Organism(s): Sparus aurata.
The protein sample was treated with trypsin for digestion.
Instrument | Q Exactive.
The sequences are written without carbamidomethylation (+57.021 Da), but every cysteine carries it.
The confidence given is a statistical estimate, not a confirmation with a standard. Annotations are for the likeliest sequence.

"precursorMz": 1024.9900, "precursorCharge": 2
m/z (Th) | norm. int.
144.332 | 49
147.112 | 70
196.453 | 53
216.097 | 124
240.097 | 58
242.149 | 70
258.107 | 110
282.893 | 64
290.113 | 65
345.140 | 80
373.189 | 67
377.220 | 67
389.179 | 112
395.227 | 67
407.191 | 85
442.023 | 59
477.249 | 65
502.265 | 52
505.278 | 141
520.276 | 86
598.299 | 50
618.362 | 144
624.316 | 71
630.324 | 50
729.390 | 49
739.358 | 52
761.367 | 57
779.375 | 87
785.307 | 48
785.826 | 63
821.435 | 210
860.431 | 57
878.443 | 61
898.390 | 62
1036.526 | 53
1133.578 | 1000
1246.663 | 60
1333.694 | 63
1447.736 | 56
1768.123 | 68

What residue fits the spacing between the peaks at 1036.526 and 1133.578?
The separation is 97.052, consistent with proline (P) at residue mass 97.053.

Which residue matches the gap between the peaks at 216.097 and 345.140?
Spacing 129.043 -> glutamate (E), residue mass 129.043.

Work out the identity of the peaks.
y1 +K = 147.11 | y3 +TF = 395.23 | y7 = 821.44 | y10 +SGA = 1036.53 | y11 +P = 1133.58 | y12 +I = 1246.66 | y13 +S = 1333.69 | y14 +N = 1447.74 | b2 +SQ = 216.10 | b3 +E = 345.14 | y3-H2O = 377.22 | b7-H2O = 785.31 | b8-H2O = 898.39 | internal QE-H2O = 240.10 | internal QE = 258.11

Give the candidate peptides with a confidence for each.
  SQEQENSIPSGAPESLTFK [very strong]

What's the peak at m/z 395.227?
Identity of m/z 395.227: y3 - the last 3 residues (TFK), charge 1+.

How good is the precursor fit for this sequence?
Error in ppm: -2.1 (calculated m/z 1024.9922).

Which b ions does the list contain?
b2 and b3.